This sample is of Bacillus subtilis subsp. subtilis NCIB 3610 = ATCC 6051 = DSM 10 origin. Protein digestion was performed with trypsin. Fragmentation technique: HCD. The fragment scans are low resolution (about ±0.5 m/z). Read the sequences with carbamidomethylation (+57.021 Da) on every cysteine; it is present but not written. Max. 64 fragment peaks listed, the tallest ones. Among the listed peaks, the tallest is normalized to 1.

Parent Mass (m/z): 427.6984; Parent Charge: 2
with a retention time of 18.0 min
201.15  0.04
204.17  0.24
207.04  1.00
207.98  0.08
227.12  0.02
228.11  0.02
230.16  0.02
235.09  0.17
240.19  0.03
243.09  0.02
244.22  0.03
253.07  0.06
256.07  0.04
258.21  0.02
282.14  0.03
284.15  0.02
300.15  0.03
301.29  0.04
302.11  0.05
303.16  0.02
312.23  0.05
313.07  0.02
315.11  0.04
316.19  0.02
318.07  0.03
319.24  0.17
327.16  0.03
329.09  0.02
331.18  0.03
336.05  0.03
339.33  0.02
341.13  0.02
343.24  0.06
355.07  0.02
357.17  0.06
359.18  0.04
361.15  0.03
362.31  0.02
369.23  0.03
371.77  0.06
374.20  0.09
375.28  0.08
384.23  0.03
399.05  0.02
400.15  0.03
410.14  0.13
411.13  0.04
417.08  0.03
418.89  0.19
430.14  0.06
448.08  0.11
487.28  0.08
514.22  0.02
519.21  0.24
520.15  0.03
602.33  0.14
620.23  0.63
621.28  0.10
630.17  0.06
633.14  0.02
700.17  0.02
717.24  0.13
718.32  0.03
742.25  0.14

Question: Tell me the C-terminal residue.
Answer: Residue: lysine (K).

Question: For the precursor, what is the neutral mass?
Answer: 853.382 Da, calculated as (m/z − 1.00728) × 2.

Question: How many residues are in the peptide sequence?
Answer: Residues: 8.

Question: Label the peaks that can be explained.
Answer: 204.17 -> y_2, 319.24 -> y_3, 448.08 -> y_4, 519.21 -> y_5, 620.23 -> y_6, 235.09 -> b_2, 336.05 -> b_3, 430.14 -> y_4-18, 602.33 -> y_6-18, 318.07 -> b_3-18, 207.04 -> a_2, 418.89 -> precursor-18^2, 520.15 -> y_5 iso1, 621.28 -> y_6 iso1

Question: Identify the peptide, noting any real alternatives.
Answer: SFTAEDGK
Estimated confidence: confident
Also possible: none

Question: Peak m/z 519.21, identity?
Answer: The signal at m/z 519.21 is annotated y_5: the last 5 residues (AEDGK), charge 1+.

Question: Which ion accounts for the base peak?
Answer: The peak at m/z 207.04 is the ion a_2, which here means the first 2 residues (SF), charge 1+, minus CO.